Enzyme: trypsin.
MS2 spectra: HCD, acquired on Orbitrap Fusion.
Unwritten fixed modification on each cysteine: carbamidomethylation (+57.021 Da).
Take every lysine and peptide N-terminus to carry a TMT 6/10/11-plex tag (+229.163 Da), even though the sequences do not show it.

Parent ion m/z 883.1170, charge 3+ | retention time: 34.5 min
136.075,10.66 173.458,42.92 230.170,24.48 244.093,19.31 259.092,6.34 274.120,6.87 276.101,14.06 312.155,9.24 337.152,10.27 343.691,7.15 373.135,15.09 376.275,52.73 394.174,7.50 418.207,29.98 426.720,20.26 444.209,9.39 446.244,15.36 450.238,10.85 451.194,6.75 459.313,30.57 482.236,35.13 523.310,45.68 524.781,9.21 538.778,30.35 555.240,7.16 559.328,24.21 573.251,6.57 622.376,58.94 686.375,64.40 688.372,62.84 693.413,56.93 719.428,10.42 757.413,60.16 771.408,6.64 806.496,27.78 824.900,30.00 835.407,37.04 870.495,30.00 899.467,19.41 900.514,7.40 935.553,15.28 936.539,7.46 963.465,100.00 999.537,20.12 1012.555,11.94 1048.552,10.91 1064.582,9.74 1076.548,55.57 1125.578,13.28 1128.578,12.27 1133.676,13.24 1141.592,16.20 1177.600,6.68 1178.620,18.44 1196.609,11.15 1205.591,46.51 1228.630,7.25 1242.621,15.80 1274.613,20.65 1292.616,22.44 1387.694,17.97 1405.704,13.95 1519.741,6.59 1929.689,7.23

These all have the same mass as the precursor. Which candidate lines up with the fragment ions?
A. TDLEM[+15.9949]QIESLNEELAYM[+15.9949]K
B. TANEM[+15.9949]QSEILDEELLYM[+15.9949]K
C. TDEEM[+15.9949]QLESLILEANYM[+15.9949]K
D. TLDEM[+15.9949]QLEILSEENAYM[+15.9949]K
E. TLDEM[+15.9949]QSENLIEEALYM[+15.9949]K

TDLEM[+15.9949]QIESLNEELAYM[+15.9949]K, option A.

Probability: 99%
Fragment ions: y1 at 376.275, y2 at 523.310, y3 at 686.375, y3^2 at 343.691, y4 at 757.413, y5 at 870.495, y6 at 999.537, y7 at 1128.578, y8 at 1242.621, b2 at 446.244, b3 at 559.328, b4 at 688.372, b5 at 835.407, b6 at 963.465, b7 at 1076.548, b8 at 1205.591, b9 at 1292.616, b10 at 1405.704, b11 at 1519.741, y2-CH4SO at 459.313, y3-CH4SO at 622.376, y4-CH4SO at 693.413, y5-CH4SO at 806.496, y7-CH4SO at 1064.582, y8-CH4SO at 1178.620, b5-CH4SO at 771.408, b6-CH4SO at 899.467, b7-CH4SO at 1012.555, b8-CH4SO at 1141.592, b9-CH4SO at 1228.630, b9-H2O at 1274.613, b10-H2O at 1387.694, a7 at 1048.552, a8 at 1177.600, internal NE at 244.093, internal EE at 259.092, internal M[+15.9949]Q at 276.101, internal NEE at 373.135, internal ESLN at 444.209, immonium Y at 136.075, intact tag at 230.170